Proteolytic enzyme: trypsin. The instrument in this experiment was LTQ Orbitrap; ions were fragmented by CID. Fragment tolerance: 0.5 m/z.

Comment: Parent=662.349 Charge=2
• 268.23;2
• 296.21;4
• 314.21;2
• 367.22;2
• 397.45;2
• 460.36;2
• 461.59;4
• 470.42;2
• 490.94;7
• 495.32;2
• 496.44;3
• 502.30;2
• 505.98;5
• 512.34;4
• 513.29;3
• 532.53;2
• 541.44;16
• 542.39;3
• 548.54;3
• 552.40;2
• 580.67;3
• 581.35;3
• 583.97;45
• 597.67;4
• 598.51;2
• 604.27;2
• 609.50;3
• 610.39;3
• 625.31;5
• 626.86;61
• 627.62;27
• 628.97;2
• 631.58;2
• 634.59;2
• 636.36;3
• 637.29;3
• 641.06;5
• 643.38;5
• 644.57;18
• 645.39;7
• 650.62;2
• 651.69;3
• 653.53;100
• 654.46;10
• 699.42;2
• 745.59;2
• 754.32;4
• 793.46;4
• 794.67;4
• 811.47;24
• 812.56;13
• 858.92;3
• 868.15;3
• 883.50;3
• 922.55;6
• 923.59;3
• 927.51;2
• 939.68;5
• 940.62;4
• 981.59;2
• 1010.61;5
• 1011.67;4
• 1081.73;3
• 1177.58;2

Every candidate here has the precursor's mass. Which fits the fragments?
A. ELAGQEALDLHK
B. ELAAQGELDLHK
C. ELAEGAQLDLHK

Option B, ELAAQGELDLHK. Totals of matched b and y ions: 13 for A, 17 for B and 13 for C.

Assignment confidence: 0.99
Peak identities:
p-H2O++	653.53
y7+	811.47
y10++	541.44
y8-NH3+	922.55
y9+	1010.61
y8+	939.68
y5+	625.31
b3-H2O+	296.21
y7-H2O+	793.46
y4+	512.34
y6+	754.32
y8+ isotope	940.62
y9+ isotope	1011.67
y10+	1081.73
b5-NH3+	496.44
y8-NH3+ isotope	923.59
b7+	699.42
b9+	927.51
b6-H2O+	552.40
b4-H2O+	367.22
b3+	314.21